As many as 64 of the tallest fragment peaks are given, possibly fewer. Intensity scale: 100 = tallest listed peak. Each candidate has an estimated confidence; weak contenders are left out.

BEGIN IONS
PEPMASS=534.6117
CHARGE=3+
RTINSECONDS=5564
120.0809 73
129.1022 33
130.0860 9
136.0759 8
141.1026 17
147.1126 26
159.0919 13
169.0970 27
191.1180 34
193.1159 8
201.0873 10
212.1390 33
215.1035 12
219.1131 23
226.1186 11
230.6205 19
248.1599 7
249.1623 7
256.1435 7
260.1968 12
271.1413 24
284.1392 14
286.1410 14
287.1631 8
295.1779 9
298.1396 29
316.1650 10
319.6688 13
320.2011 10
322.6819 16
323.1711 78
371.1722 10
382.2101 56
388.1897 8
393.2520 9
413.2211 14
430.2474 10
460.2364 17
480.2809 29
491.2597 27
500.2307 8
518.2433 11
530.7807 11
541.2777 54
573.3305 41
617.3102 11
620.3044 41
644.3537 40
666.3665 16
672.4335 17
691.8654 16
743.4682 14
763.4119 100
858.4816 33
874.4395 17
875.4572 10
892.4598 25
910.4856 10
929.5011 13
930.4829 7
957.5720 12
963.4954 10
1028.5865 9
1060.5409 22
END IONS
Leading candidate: FAPPQPAEPWSFVK via the M+1 peak
Probability correct: 90%
PTMs: none
Elemental formula: C79H109N17O19
Bond coverage: 11 of 13
Stretches of unproven order: F1-A2, F12-V13
Identified fragments:
147.1126,y1
393.2520,y3
480.2809,y4
666.3665,y5
763.4119,y6
382.2101,y6^2+
892.4598,y7
963.4954,y8
1060.5409,y9
530.7807,y9^2+
691.8654,y12^2+
219.1131,b2
316.1650,b3
413.2211,b4
541.2777,b5
129.1022,y1-H2O
130.0860,y1-NH3
874.4395,y7-H2O
191.1180,a2
141.1026,internal AP-CO
169.0970,internal AP
201.0873,internal AE
226.1186,internal PQ
256.1435,internal PW-CO
284.1392,internal PW
298.1396,internal PAE
323.1711,internal PPQ
371.1722,internal PWS
491.2597,internal PPQPA
518.2433,internal PWSF
617.3102,internal PWSFV
620.3044,internal PPQPAE
120.0809,immonium F
159.0919,immonium W

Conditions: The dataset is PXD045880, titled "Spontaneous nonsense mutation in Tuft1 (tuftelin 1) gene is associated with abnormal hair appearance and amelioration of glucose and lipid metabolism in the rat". Species of origin: Rattus norvegicus. Recorded for this sample: strain: BXH6 recombinant inbred; material: liver; genotype: Tuft1 nonsense mutant. enzyme=trypsin. Recorded with HCD fragmentation (instrument: Orbitrap Exploris 480).